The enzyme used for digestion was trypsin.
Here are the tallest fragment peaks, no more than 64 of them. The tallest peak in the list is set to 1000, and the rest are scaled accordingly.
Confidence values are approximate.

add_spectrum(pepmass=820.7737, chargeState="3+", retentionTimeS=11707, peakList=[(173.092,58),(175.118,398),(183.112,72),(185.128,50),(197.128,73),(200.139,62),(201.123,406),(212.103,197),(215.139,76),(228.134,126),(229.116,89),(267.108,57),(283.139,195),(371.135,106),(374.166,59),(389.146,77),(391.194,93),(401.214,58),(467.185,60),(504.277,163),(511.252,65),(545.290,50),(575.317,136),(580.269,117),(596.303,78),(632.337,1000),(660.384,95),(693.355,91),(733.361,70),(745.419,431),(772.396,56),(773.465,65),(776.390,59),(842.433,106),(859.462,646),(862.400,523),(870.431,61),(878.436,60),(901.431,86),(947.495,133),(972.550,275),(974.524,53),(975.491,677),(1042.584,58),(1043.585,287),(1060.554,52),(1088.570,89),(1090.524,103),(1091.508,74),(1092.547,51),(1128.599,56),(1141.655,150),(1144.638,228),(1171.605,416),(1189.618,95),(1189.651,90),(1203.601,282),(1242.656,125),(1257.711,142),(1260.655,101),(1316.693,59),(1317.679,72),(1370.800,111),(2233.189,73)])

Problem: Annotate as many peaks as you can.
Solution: 175.118 [y1]; 391.194 [y3]; 504.277 [y4]; 575.317 [y5]; 632.337 [y6]; 745.419 [y7]; 859.462 [y8]; 972.550 [y9]; 1043.585 [y10]; 1144.638 [y11]; 1257.711 [y12]; 1370.800 [y13]; 229.116 [b2]; 511.252 [b5]; 1090.524 [b10]; 1203.601 [b11]; 1316.693 [b12]; 374.166 [y3-NH3]; 842.433 [y8-NH3]; 201.123 [a2]; 173.092 [int TA]; 185.128 [int AL]; 197.128 [int IT-H2O]; 200.139 [int LN-CO]; 212.103 [int PN]; 215.139 [int IT]; 228.134 [int LN]; 267.108 [int EH]; 283.139 [int PNA]; 596.303 [int PNALAE]

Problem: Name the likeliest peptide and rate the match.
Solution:
#1 DLPNALAEHELITALNLGAITDR - 99%

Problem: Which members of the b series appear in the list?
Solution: b2, b5, b10, b11 and b12.